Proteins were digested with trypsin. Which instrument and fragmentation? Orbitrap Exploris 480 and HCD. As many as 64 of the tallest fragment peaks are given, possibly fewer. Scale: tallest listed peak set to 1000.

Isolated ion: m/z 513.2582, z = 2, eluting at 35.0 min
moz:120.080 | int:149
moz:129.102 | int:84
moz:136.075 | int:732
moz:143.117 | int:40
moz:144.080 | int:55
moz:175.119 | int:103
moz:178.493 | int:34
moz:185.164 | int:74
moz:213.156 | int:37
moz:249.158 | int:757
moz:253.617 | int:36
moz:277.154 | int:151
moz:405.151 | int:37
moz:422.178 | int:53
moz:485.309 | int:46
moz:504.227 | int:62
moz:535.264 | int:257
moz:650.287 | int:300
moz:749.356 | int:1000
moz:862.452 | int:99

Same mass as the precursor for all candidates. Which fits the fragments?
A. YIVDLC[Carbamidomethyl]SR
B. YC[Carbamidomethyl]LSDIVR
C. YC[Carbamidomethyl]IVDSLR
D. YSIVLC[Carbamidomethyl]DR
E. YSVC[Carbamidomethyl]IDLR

A

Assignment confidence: near certain
Identified fragments: 175.119 (y(1)) | 422.178 (y(3)) | 535.264 (y(4)) | 650.287 (y(5)) | 749.356 (y(6)) | 862.452 (y(7)) | 277.154 (b(2)) | 405.151 (y(3)-17) | 249.158 (a(2)) | 136.075 (Y immonium)